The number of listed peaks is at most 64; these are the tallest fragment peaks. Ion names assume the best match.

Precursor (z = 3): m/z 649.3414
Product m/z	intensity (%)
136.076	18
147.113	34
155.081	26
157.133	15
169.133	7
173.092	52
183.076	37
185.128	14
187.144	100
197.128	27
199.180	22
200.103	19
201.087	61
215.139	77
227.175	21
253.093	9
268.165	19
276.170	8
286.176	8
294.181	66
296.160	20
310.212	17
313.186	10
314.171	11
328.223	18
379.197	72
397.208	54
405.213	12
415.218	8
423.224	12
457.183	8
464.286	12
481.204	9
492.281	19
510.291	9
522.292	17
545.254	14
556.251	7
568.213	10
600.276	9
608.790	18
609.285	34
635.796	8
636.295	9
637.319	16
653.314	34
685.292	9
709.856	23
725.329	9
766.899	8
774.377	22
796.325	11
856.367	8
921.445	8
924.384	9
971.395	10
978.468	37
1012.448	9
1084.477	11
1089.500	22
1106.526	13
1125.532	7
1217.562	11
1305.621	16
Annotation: 147.113 y1 | 294.181 y2 | 423.224 y3 | 522.292 y4 | 637.319 y5 | 774.377 y6 | 921.445 y7 | 978.468 y8 | 1106.526 y9 | 1305.621 y11 | 653.314 y11++ | 709.856 y12++ | 201.087 b2 | 314.171 b3 | 415.218 b4 | 276.170 y2-H2O | 405.213 y3-H2O | 1089.500 y9-NH3 | 545.254 y9-NH3++ | 1217.562 y10-NH3 | 608.790 y10-H2O++ | 609.285 y10-NH3++ | 183.076 b2-H2O | 296.160 b3-H2O | 397.208 b4-H2O | 510.291 b5-H2O | 173.092 a2 | 286.176 a3 | 157.133 int(AL-CO) | 185.128 int(AL) | 187.144 int(LT-CO) | 197.128 int(LT-H2O) | 199.180 int(LL-CO) | 200.103 int(AQ) | 215.139 int(LT) | 227.175 int(LL) | 253.093 int(HD) | 310.212 int(LTL-H2O) | 313.186 int(LAQ) | 328.223 int(LTL) | 457.183 int(GFHD) | 481.204 int(HDVE)
Candidates, best first: {"EALTLLAQQGFHDVEFK": "99%"}
Mods: none | Elemental formula: C89H136N22O27 | Calculated mass: 1944.9945 Da | Bonds covered: 14 of 16 | Precursor neutral mass: 1945.002 Da | Order taken from the database: E1-A2, A7-Q8

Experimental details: Enzyme: trypsin. Instrument: Q Exactive, HCD.